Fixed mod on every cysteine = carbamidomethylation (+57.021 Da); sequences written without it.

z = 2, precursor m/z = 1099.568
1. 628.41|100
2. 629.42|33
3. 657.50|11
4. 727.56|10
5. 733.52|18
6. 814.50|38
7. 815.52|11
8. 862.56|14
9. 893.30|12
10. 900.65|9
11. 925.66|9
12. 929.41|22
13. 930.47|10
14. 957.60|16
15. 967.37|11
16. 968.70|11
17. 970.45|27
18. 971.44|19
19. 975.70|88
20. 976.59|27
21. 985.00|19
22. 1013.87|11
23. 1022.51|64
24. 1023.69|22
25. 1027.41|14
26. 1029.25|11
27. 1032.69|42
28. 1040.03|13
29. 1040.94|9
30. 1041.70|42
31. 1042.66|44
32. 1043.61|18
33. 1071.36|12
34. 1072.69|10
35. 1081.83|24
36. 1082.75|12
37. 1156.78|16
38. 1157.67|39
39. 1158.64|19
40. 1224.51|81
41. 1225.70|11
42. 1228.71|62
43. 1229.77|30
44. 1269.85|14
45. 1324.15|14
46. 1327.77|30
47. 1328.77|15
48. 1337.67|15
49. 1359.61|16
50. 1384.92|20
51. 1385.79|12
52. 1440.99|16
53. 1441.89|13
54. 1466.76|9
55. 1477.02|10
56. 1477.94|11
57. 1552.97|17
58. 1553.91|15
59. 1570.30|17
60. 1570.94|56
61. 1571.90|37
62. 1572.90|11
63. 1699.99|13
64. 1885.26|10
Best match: ANKSVEELVADLDSVPENIR
ID confidence: 99%
Chemical formula: C93H156N26O35 | Monoisotopic mass: 2197.1226 Da | Cleavages seen: 9 of 19 | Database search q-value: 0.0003 | Protein match: Superoxide dismutase [Mn] (sodA, P54375) | Precursor neutral mass: 2197.121 Da | Peptide ends: one end was not made by the enzyme
Annotation:
  628.41 y5+
  1228.71 y11+
  1570.94 b15+
  1042.66 y9+
  1041.70 b10+
  1157.67 y10+
  814.50 y7+
  1571.90 b15+ 13C
  1327.77 y12+
  1229.77 y11+ 13C
  970.45 b9+
  929.41 y8+
  1384.92 b13+
  971.44 b9+ 13C
  1158.64 y10+ 13C
  1043.61 y9+ 13C
  1156.78 b11+
  1440.99 y13+
  1328.77 y12+ 13C
  1269.85 b12+
  1441.89 y13+ 13C
  1385.79 b13+ 13C
  815.52 y7+ 13C
  930.47 y8+ 13C
  727.56 y6+

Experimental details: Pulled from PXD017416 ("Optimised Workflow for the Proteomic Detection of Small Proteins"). Taxonomy: Bacillus subtilis subsp. subtilis str. 168. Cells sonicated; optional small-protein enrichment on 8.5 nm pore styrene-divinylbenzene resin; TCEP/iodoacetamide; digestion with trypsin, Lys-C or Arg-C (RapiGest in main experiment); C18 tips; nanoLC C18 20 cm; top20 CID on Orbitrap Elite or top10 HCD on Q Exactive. Protease used: trypsin. MS/MS fragmentation: CID. Fragment masses are of low resolution, good to about 0.5 m/z.